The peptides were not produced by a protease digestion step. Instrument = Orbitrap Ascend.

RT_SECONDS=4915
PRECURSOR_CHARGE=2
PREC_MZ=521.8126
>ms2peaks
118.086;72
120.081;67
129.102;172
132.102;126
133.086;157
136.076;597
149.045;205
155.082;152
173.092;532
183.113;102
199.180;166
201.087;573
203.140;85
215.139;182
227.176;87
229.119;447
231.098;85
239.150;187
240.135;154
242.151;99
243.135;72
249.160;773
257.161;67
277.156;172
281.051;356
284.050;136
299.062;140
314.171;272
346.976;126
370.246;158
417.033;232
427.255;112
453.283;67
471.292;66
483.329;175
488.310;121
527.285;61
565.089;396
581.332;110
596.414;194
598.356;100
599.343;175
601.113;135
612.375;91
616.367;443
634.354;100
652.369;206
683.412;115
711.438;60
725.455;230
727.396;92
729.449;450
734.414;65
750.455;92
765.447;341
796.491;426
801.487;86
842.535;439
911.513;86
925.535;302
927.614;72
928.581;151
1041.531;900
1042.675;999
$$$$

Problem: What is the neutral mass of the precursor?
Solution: Applying (m/z − 1.00728) × 2 yields 1041.611 Da.

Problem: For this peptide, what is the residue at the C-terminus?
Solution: V, that is, valine.

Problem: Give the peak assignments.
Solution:
118.086  y1
173.092  a2
201.087  b2
229.119  y2-H2O
314.171  b3
370.246  internal-LQK
427.255  b4
483.329  internal-LLQK
488.310  y4
598.356  y5-H2O
599.343  y5-NH3
616.367  y5
683.412  b6
711.438  y6-H2O
729.449  y6
796.491  b7
842.535  y7
925.535  b8

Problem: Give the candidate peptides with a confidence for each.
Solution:
1) AELLQKIEV | near certain